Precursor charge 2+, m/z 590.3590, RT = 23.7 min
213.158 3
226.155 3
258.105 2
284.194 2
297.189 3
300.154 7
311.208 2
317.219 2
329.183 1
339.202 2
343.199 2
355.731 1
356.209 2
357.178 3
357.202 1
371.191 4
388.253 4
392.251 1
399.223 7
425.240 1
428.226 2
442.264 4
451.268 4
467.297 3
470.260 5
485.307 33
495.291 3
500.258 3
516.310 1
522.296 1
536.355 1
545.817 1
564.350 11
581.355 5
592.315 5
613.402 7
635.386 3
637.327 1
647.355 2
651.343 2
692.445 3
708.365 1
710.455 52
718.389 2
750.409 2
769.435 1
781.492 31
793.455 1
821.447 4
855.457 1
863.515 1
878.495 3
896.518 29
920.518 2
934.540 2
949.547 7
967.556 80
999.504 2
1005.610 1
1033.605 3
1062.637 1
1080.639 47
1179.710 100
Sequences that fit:
* VLADAPKPAGLK | 0.99
Monoisotopic mass: 1178.7023 Da; Share of listed intensity explained: 86%; Source protein: Thiol:disulfide interchange protein DsbD (CCNA_00217, A0A0H3C693); Residues: 178-189; Organism: Caulobacter vibrioides; Stretches of unproven order: none
Peaks accounted for: 213.158 b2, 226.155 PK internal, 284.194 b3, 300.154 LAD internal, 317.219 y3, 339.202 b7-H2O^2+, 355.731 y7^2+, 371.191 LADA internal, 388.253 y4, 399.223 b4, 442.264 a5, 451.268 PKPAG internal, 470.260 b5, 485.307 y5, 564.350 PKPAGL internal, 581.355 precursor-H2O^2+, 613.402 y6, 710.455 y7, 781.492 y8, 896.518 y9, 920.518 b10, 949.547 y10-H2O, 967.556 y10, 1005.610 a11, 1033.605 b11, 1062.637 y11-H2O, 1080.639 y11, 1179.710 precursor

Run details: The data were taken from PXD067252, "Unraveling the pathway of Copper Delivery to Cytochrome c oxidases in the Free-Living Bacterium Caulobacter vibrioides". The biological source of the sample is Caulobacter vibrioides NA1000. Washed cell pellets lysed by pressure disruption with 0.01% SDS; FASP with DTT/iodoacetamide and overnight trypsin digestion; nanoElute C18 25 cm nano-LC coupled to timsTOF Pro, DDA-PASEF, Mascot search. Recorded for this sample: strain: NA1000; material: whole cells. Cleavage enzyme: trypsin. The peptides were measured on timsTOF Pro.